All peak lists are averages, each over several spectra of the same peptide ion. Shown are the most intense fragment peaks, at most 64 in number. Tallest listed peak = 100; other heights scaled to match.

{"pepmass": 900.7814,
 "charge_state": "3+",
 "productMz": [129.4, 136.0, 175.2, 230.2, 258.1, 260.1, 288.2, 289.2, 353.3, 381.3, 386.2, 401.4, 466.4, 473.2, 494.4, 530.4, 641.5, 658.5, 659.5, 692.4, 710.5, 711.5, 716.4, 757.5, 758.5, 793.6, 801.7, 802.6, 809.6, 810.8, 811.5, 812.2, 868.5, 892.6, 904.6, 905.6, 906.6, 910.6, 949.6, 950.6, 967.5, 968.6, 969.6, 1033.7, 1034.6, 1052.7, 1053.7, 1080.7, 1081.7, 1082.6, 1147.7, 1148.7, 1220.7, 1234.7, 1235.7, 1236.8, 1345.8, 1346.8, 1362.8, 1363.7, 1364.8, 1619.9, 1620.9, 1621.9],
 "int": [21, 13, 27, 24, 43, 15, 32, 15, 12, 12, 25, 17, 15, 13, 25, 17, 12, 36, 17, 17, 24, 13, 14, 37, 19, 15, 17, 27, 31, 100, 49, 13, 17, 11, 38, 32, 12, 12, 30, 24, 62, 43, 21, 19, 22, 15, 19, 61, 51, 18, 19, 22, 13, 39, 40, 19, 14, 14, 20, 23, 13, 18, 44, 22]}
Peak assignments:
175.2	y1
288.2	y2
401.4	y3
530.4	y4
658.5	y5
757.5	y6
904.6	y7
1033.7	y8
1148.7	y9
1235.7	y10
1363.7	y11
1620.9	y13
810.8	y13++
381.3	b4
494.4	b5
710.5	b7
809.6	b8
910.6	b9
967.5	b10
1080.7	b11
641.5	y5-NH3
1345.8	y11-H2O
692.4	b7-H2O
892.6	b9-H2O
949.6	b10-H2O
353.3	a4
466.4	a5
1052.7	a11
659.5	y5 iso1
711.5	b7 iso1
758.5	y6 iso1
968.6	b10 iso1
1081.7	b11 iso1
1236.8	y10 iso1
1364.8	y11 iso1
1621.9	y13 iso1
Proposed sequence: VGSHISEVTGIPC(+57.02)QSN(+0.98)EFVQELLR (likely); else VGSHISEVTGIPC(+57.02)Q(+0.98)SNEFVQELLR (unlikely)

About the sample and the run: Species sampled: Zea mays. Fragmentation was carried out by HCD. The fragment scans are low resolution (about ±0.5 m/z).